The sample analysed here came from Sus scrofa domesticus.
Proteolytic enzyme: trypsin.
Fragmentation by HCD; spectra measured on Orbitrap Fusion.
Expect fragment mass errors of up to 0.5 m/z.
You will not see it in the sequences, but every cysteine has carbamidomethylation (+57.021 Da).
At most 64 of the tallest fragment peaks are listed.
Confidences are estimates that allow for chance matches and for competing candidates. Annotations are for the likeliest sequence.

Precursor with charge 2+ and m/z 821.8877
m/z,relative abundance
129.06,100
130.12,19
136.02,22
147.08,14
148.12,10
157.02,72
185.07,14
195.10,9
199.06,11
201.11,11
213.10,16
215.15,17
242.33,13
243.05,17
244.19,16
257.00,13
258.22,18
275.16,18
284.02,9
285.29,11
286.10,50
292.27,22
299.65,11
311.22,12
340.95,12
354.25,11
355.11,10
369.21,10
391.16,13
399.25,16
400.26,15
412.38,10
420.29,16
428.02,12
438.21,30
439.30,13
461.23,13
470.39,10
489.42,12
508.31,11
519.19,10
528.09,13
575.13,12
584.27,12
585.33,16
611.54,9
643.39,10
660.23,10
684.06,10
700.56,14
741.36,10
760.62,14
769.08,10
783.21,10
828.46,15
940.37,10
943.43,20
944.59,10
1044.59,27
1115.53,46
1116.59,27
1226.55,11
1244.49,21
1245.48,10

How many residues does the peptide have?
14 amino acid residues.

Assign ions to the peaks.
147.08	y1 +K
275.16	y2 +Q
438.21	y3 +Y
585.33	y4 +F
828.46	y6 +QD
1044.59	y8 +TD
1115.53	y9 +A
1244.49	y10 +E
157.02	b2 +GV
286.10	b3 +E
399.25	b4 +L
420.29	y3-H2O
1226.55	y10-H2O
129.06	a2
258.22	a3 or y2-NH3
943.43	y7 or b9
136.02	imm Y
1116.59	y9 M+1
1245.48	y10 M+1

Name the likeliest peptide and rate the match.
GVELEATDQDFYQK, 99%

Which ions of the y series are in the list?
y1, y2, y3, y4, y6, y8, y9 and y10.

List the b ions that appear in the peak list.
b2, b3 and b4.

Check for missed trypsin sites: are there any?
Missed sites: 0.